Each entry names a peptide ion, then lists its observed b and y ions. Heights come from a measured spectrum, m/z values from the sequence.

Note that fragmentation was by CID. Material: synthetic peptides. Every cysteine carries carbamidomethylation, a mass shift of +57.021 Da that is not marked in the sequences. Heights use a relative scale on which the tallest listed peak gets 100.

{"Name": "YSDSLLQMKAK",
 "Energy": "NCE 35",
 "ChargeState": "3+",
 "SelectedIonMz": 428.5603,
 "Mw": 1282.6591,
 "peakList": [[147.113,2,"y1+"],[218.150,1,"y2+"],[251.103,18,"b2+"],[303.176,5,"y5++"],[346.245,2,"y3+"],[359.718,13,"y6++"],[366.130,7,"b3+"],[416.260,5,"y7++"],[453.162,1,"b4+"],[459.776,16,"y8++"],[477.285,10,"y4+"],[517.289,100,"y9++"],[560.805,90,"y10++"],[566.246,18,"b5+"],[569.284,1,"b10++"],[605.344,13,"y5+"],[679.330,2,"b6+"],[718.428,3,"y6+"]]}

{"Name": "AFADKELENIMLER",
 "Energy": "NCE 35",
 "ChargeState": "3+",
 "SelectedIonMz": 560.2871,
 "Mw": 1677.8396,
 "peakList": [[219.113,9,"b2+"],[274.647,3,"y4++"],[290.150,2,"b3+"],[304.162,5,"y2+"],[331.189,2,"y5++"],[388.203,4,"b7++"],[405.177,1,"b4+"],[417.246,22,"y3+"],[452.724,4,"b8++"],[509.746,17,"b9++"],[533.272,1,"b5+"],[548.286,55,"y4+"],[566.288,9,"b10++"],[631.808,6,"b11++"],[637.842,2,"y10++"],[661.370,6,"y5+"],[662.314,3,"b6+"],[688.350,4,"b12++"],[695.356,10,"y11++"],[730.874,100,"y12++"],[752.871,2,"b13++"],[775.413,9,"y6+"],[804.409,1,"y13++"],[904.456,6,"y7+"],[1018.484,11,"b9+"],[1131.568,3,"b10+"]]}

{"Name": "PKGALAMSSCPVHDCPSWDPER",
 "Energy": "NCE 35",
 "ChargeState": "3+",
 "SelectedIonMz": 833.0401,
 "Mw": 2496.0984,
 "peakList": [[258.624,1,"y4++"],[354.214,1,"b4+"],[378.707,1,"b8++"],[395.180,1,"y6++"],[401.214,45,"y3+"],[443.706,3,"y7++"],[467.298,5,"b5+"],[502.239,3,"b10++"],[516.241,6,"y4+"],[523.722,7,"y8++"],[538.335,9,"b6+"],[550.765,2,"b11++"],[581.235,4,"y9++"],[600.299,6,"b12++"],[649.765,12,"y10++"],[668.829,13,"b13++"],[669.375,12,"b7+"],[699.299,9,"y11++"],[702.321,13,"y5+"],[726.342,19,"b14++"],[747.825,18,"y12++"],[756.407,18,"b8+"],[789.353,30,"y6+"],[806.357,22,"b15++"],[843.439,4,"b9+"],[854.884,2,"b16++"],[871.357,8,"y14++"],[886.405,16,"y7+"],[898.400,8,"b17++"],[914.872,11,"y15++"],[980.393,30,"y16++"],[991.440,16,"b18++"],[1003.470,5,"b10+"],[1015.911,37,"y17++"],[1046.436,17,"y8+"],[1048.953,100,"b19++"],[1072.453,18,"y18++"],[1097.479,2,"b20++"],[1100.523,1,"b11+"],[1107.972,15,"y19++"],[1136.483,83,"y20++"],[1161.463,12,"y9+"],[1199.591,7,"b12+"],[1200.530,5,"y21++"],[1298.522,5,"y10+"],[1397.590,1,"y11+"],[1494.643,5,"y12+"]]}

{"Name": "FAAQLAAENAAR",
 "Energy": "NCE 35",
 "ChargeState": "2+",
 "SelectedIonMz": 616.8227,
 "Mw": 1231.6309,
 "peakList": [[219.113,6,"b2+"],[246.156,5,"y2+"],[290.150,5,"b3+"],[317.193,4,"y3+"],[418.208,10,"b4+"],[431.236,17,"y4+"],[472.251,5,"y9++"],[507.770,18,"y10++"],[531.293,27,"b5+"],[543.289,2,"y11++"],[560.279,31,"y5+"],[602.330,14,"b6+"],[631.316,64,"y6+"],[673.367,12,"b7+"],[702.353,100,"y7+"],[802.409,11,"b8+"],[815.437,45,"y8+"],[916.452,3,"b9+"],[943.496,11,"y9+"],[987.489,6,"b10+"],[1014.533,9,"y10+"],[1058.526,6,"b11+"]]}

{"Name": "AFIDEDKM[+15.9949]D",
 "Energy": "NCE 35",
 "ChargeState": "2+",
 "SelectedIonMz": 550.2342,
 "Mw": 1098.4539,
 "peakList": [[219.113,36,"b2+"],[281.080,9,"y2+"],[327.126,2,"y5++"],[332.197,16,"b3+"],[384.639,3,"y6++"],[409.175,10,"y3+"],[410.198,3,"b7++"],[441.181,40,"y7++"],[447.224,14,"b4+"],[483.715,72,"b8++"],[514.716,23,"y8++"],[524.202,36,"y4+"],[576.266,7,"b5+"],[653.245,29,"y5+"],[691.293,12,"b6+"],[768.272,100,"y6+"],[819.388,25,"b7+"],[881.356,93,"y7+"],[966.424,9,"b8+"]]}